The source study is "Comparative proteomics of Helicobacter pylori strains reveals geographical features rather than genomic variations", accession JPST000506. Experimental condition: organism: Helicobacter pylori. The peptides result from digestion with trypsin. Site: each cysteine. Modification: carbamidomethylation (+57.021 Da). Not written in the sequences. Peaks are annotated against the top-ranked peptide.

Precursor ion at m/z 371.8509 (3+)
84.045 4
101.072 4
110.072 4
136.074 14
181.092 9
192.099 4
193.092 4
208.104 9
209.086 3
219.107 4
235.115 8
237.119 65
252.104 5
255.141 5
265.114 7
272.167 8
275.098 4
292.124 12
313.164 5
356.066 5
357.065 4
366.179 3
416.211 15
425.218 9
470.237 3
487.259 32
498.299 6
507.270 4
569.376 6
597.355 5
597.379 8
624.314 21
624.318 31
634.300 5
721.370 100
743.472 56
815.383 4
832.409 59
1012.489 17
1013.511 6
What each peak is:
m/z 84.05: imm Q-NH3
m/z 101.07: imm Q
m/z 110.07: imm H
m/z 136.07: imm Y
m/z 237.12: a2
m/z 255.14: y2-NH3
m/z 265.11: b2
m/z 272.17: y2
m/z 366.18: precursor-NH3 3+
m/z 416.21: y7-H2O 2+
m/z 425.22: y7 2+
m/z 470.24: y4-NH3
m/z 487.26: y4
m/z 624.32: y5
m/z 721.37: y6
m/z 832.41: y7-NH3
m/z 1012.49: y8
Assignment: TYQPHNTPR
How sure: very strong, 99%
Molecular formula: C48H72N16O15; Precursor mass error: -4.9 ppm; Explained intensity: 66%; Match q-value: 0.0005; Protein match: Large ribosomal subunit protein bL34 (rpmH, P66246); Protein positions: 4-12; Observed mass: 1112.531 Da